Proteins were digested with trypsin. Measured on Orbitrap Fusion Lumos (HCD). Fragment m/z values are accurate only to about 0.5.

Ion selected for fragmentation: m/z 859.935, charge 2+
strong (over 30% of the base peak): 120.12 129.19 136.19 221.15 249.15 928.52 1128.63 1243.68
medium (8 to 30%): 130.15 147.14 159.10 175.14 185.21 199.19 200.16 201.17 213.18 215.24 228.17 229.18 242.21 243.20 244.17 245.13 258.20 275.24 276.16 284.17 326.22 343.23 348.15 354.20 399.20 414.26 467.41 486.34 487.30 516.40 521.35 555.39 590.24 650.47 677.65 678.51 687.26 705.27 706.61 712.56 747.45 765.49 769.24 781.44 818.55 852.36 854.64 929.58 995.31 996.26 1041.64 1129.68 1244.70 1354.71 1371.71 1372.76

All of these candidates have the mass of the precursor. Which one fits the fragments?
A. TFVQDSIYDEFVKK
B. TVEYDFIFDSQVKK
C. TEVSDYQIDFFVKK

A, which is TFVQDSIYDEFVKK.

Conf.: firm, 99%
Annotation:
ion	m/z
imm(F)	120.12
y1-H2O	129.19
imm(Y)	136.19
y1	147.14
a2	221.15
b2	249.15
y2-NH3	258.20
y2	275.24
b3	348.15
y4	521.35
y5	650.47
y6-H2O	747.45
y6	765.49
y7	928.52
y7 isotope	929.58
y8	1041.64
y9	1128.63
y9 isotope	1129.68
y10	1243.68
y10 isotope	1244.70
y11-NH3	1354.71
y11	1371.71
y11 isotope	1372.76